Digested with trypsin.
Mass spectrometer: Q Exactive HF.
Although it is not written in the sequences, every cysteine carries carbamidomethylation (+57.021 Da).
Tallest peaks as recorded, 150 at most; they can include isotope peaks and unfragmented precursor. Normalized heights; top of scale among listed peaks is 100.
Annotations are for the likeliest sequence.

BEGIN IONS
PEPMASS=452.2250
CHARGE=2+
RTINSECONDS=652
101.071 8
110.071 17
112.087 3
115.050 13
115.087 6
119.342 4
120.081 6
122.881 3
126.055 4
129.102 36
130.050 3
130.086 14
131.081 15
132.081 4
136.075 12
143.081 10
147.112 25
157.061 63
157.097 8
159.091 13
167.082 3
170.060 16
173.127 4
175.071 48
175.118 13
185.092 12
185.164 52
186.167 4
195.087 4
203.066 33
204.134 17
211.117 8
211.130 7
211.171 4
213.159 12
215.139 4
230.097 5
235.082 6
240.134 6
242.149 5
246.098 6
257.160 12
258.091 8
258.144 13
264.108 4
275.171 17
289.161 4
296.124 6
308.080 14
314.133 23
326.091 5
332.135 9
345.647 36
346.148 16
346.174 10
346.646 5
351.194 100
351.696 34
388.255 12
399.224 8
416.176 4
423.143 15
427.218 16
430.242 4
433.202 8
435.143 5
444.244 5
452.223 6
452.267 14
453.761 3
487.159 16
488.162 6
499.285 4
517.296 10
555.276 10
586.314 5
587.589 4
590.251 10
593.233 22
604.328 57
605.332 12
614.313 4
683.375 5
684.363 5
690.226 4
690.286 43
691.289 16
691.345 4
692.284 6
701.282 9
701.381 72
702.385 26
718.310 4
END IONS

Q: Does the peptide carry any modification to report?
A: None to report.

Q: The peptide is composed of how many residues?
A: It contains 8 residues.

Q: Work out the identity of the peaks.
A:
ion	m/z
y1 +K	147.112
y2 +Q	275.171
y3 +I	388.255
y4 +E	517.296
y5 +S	604.328
y6 +P	701.381
y6²⁺	351.194
b2 +SD	203.066
y1-H2O	129.102
y1-NH3	130.086
y2-H2O	257.160
y2-NH3	258.144
y4-H2O	499.285
y5-H2O	586.314
y6-H2O	683.375
a2	175.071
prec²⁺	452.223
int PSE-H2O	296.124
int PSE	314.133
int PSEI	427.218
int PSEIQ	555.276
immonium Q	101.071
y6²⁺ 13C	351.696
y5 13C	605.332
y6 13C	702.385

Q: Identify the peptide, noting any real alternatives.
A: SDPSEIQK (0.99)